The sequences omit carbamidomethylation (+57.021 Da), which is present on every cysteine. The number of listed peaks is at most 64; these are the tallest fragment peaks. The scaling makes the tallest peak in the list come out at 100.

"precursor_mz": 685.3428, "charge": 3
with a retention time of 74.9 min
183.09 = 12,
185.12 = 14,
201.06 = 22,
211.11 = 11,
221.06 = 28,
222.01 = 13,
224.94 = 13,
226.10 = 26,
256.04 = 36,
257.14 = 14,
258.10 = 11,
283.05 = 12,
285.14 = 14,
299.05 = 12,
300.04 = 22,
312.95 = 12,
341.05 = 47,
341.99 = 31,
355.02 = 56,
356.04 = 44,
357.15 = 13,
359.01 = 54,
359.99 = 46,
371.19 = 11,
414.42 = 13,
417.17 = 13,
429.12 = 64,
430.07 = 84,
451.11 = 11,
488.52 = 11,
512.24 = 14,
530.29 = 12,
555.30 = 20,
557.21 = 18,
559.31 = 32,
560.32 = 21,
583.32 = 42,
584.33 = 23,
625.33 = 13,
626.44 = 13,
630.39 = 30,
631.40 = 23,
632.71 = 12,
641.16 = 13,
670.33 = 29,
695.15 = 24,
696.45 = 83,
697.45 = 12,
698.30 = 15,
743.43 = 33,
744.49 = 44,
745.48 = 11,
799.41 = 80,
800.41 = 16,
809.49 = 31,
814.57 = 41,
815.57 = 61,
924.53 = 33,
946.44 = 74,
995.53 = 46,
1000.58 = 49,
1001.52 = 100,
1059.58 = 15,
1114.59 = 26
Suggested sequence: DPSQELEFIADILNQDAK(+8), secure
Chemical formula: C83[13C]6H140N20[15N]2O33
Monoisotopic mass: 2053.0095 Da
Share of listed intensity explained: 30%
Protein: Protein farnesyltransferase/geranylgeranyltransferase type-1 subunit alpha (FNTA, P49354)
Protein positions: 181-198
Organism: Homo sapiens
Order not fixed by the main ion series: D1-S3, Q4-E5, N14-D16, A17-K18
Marked peaks: 185.12 = a2; 226.10 = y2; 300.04 = b3; 530.29 = b9++; 555.30 = y10++; 557.21 = b5; 583.32 = y5; 670.33 = b6; 696.45 = y6; 697.45 = y6 13C; 799.41 = b7; 800.41 = b7 13C; 809.49 = y7; 924.53 = y8; 946.44 = b8; 995.53 = y9; 1059.58 = b9

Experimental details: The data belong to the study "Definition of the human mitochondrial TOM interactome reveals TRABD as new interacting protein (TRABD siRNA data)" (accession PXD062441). The sample comes from Homo sapiens. Recorded for this sample: strain: HEK293 Flp-In T-REx; material: whole cell lysate; medium: SILAC DMEM high glucose with 10% dialyzed FBS; time: 72 h after siRNA transfection; silac mix: TRABD siRNA versus non-targeting siRNA. Digestion of the proteins employed trypsin. Peptides were fragmented with HCD and the spectra were recorded on Orbitrap Ascend. The fragment scans are low resolution (about ±0.5 m/z).